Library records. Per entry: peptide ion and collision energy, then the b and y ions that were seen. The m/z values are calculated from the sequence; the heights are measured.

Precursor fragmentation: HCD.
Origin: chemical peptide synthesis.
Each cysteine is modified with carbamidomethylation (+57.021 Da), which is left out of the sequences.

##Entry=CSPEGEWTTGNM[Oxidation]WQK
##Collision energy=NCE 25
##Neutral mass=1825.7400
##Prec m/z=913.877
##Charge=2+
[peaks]
  790.346: 100% [y13(2+)]
  981.446: 21% [y8]
  1167.525: 17% [y9]
  880.398: 14% [y7]
  1353.589: 10% [y11]
  779.350: 10% [y6]
  660.229: 10% [b6]
  248.070: 8% [b2]
  833.862: 7% [y14(2+)]
  846.309: 6% [b7]
  474.165: 6% [b4]
  947.356: 5% [b8]
  1579.685: 5% [y13]
  275.171: 2% [y2]
  147.113: 2% [y1]
  461.251: 2% [y3]
  531.187: 2% [b5]
  1482.632: 2% [y12]
  345.123: 2% [b3]
//

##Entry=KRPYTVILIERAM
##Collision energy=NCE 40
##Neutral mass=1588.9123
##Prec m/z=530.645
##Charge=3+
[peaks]
  619.323: 100% [y5]
  732.407: 98% [y6]
  506.239: 47% [y4]
  745.436: 46% [b6]
  845.491: 33% [y7]
  377.197: 21% [y3]
  858.520: 21% [b7]
  150.058: 19% [y1]
  646.367: 18% [b5]
  285.203: 9% [b2]
  373.221: 8% [b6(2+)]
  545.319: 7% [b4]
  323.687: 6% [b5(2+)]
  429.763: 5% [b7(2+)]
  221.095: 4% [y2]
  944.560: 3% [y8]
  685.419: 3% [b11(2+)]
  971.604: 3% [b8]
  273.163: 3% [b4(2+)]
  191.632: 2% [b3(2+)]
  310.165: 2% [y5(2+)]
//

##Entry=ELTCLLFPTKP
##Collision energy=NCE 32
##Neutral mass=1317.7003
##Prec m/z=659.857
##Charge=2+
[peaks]
  442.266: 100% [y4]
  589.334: 51% [y5]
  244.166: 30% [y2]
  1076.581: 27% [y9]
  116.071: 25% [y1]
  702.419: 22% [y6]
  243.134: 22% [b2]
  975.533: 21% [y8]
  815.503: 19% [y7]
  617.296: 14% [b5]
  504.212: 8% [b4]
  730.380: 7% [b6]
  345.213: 6% [y3]
  344.182: 6% [b3]
  877.449: 3% [b7]
//

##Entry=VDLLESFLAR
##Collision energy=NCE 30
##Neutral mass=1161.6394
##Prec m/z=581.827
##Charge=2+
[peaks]
  722.383: 100% [y6]
  835.467: 59% [y7]
  328.187: 49% [b3]
  593.341: 49% [y5]
  948.551: 36% [y8]
  215.103: 25% [b2]
  1063.578: 20% [y9]
  506.309: 15% [y4]
  175.119: 5% [y1]
  246.156: 5% [y2]
  359.240: 3% [y3]
//

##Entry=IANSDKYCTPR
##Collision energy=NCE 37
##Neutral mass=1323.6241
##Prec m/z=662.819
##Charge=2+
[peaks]
  696.313: 100% [y5]
  824.408: 62% [y6]
  533.250: 51% [y4]
  606.277: 50% [y10(2+)]
  1140.510: 40% [y9]
  1026.467: 40% [y8]
  939.435: 35% [y7]
  570.759: 34% [y9(2+)]
  185.128: 34% [b2]
  272.172: 24% [y2]
  513.737: 22% [y8(2+)]
  1211.547: 17% [y10]
  373.219: 16% [y3]
  412.708: 15% [y6(2+)]
  299.171: 10% [b3]
  175.119: 10% [y1]
  470.221: 9% [y7(2+)]
  501.230: 5% [b5]
  386.203: 2% [b4]
  527.237: 1% [b9(2+)]
//

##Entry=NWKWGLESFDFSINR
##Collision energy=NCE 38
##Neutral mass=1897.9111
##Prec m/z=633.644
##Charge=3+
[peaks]
  636.346: 100% [y5]
  751.373: 80% [y6]
  489.278: 75% [y4]
  175.119: 24% [y1]
  402.246: 24% [y3]
  985.474: 23% [y8]
  898.442: 19% [y7]
  289.162: 15% [y2]
  301.130: 12% [b2]
  672.325: 7% [b5]
  1284.622: 6% [y11]
  1114.516: 6% [y9]
  785.409: 6% [b6]
  615.304: 5% [b4]
  1470.701: 3% [y12]
  429.224: 3% [b3]
  914.452: 3% [b7]
  1001.484: 2% [b8]
  799.902: 2% [y13(2+)]
  1227.600: 1% [y10]
  318.677: 1% [y5(2+)]
//

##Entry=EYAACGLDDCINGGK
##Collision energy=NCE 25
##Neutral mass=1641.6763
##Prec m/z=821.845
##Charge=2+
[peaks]
  1048.473: 100% [y10]
  1208.503: 69% [y11]
  878.367: 60% [y8]
  364.150: 56% [b3]
  293.113: 44% [b2]
  604.755: 39% [y11(2+)]
  1279.541: 36% [y12]
  375.199: 31% [y4]
  435.187: 29% [b4]
  675.792: 27% [y13(2+)]
  261.156: 25% [y3]
  763.340: 21% [y7]
  1350.578: 20% [y13]
  991.451: 19% [y9]
  595.218: 18% [b5]
  640.274: 16% [y12(2+)]
  765.324: 14% [b7]
  648.313: 13% [y6]
  204.134: 10% [y2]
  880.351: 7% [b8]
  1268.492: 7% [b11]
  652.240: 7% [b6]
  757.324: 7% [y14(2+)]
  488.283: 5% [y5]
  1155.408: 4% [b10]
  147.113: 4% [y1]
  995.378: 3% [b9]
//

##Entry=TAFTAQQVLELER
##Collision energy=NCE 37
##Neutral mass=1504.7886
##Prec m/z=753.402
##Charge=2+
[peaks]
  1085.595: 100% [y9]
  1014.558: 88% [y8]
  173.092: 87% [b2]
  1186.643: 82% [y10]
  659.372: 79% [y5]
  886.499: 78% [y7]
  758.441: 73% [y6]
  175.119: 58% [y1]
  417.246: 50% [y3]
  546.288: 43% [y4]
  320.160: 33% [b3]
  1333.711: 22% [y11]
  304.162: 19% [y2]
  421.208: 10% [b4]
  492.245: 5% [b5]
  620.304: 2% [b6]
  748.362: 2% [b7]
//

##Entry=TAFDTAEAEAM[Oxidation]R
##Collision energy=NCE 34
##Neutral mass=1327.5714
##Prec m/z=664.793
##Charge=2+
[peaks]
  173.092: 100% [b2]
  722.314: 57% [y6]
  593.271: 53% [y5]
  793.351: 50% [y7]
  1009.425: 44% [y9]
  894.399: 42% [y8]
  1156.494: 22% [y10]
  522.234: 22% [y4]
  393.191: 21% [y3]
  175.119: 15% [y1]
  435.187: 14% [b4]
  320.160: 10% [b3]
  322.154: 5% [y2]
  536.235: 5% [b5]
  1227.531: 2% [y11]
  607.272: 2% [b6]
  447.703: 1% [y8(2+)]
//

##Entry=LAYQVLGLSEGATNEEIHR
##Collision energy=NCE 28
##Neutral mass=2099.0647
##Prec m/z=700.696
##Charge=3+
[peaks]
  763.384: 100% [y14(2+)]
  706.842: 87% [y13(2+)]
  812.918: 67% [y15(2+)]
  958.479: 29% [y17(2+)]
  621.789: 28% [y11(2+)]
  185.128: 26% [b2]
  876.947: 25% [y16(2+)]
  898.438: 19% [y7]
  1026.496: 19% [y9]
  476.250: 19% [b4]
  575.319: 18% [b5]
  312.178: 17% [y2]
  993.998: 16% [y18(2+)]
  678.331: 16% [y12(2+)]
  797.390: 14% [y6]
  1242.571: 14% [y11]
  175.119: 13% [y1]
  348.192: 11% [b3]
  1155.539: 9% [y10]
  1412.676: 8% [y13]
  425.262: 8% [y3]
  513.752: 8% [y9(2+)]
  683.347: 7% [y5]
  688.403: 7% [b6]
  969.475: 6% [y8]
  578.273: 6% [y10(2+)]
  449.723: 5% [y7(2+)]
  745.424: 5% [b7]
  1525.760: 3% [y14]
  485.241: 2% [y8(2+)]
//